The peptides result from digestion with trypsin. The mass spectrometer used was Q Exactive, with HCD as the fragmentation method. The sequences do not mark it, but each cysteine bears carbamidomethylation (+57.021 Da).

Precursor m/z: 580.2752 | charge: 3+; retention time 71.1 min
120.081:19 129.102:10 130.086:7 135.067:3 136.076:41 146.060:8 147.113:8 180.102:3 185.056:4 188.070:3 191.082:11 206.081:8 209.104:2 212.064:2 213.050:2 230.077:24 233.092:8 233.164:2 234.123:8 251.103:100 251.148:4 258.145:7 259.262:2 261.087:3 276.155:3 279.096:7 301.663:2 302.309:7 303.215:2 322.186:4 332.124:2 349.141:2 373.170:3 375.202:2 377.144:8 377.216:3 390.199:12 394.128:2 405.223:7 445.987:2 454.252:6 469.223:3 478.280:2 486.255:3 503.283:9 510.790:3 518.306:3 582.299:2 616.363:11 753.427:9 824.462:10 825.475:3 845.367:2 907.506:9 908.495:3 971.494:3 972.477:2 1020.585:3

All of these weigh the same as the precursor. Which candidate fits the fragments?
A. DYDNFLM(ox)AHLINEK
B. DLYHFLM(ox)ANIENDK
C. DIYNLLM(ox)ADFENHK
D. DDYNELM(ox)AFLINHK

A; DYDNFLM(ox)AHLINEK. Matching the b and y ions to the spectrum gives 12 for A, 1 for B, 1 for C and 2 for D.

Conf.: very strong
Peak labels: 147.113 [y1]; 276.155 [y2]; 390.199 [y3]; 503.283 [y4]; 616.363 [y5]; 753.427 [y6]; 377.216 [y6++]; 824.462 [y7]; 971.494 [y8]; 486.255 [y8++]; 279.096 [b2]; 394.128 [b3]; 129.102 [y1-H2O]; 130.086 [y1-NH3]; 258.145 [y2-H2O]; 373.170 [y3-NH3]; 454.252 [y8-CH4SO++]; 1020.585 [y9-CH4SO]; 261.087 [b2-H2O]; 251.103 [a2]; 209.104 [internal-AH]; 230.077 [internal-DN]; 251.148 [internal-HL]; 322.186 [internal-AHL]; 375.202 [internal-NFL]; 377.144 [internal-DNF]; 469.223 [internal-LM(ox)AH]; 478.280 [internal-HLIN]; 120.081 [immonium F]; 136.076 [immonium Y]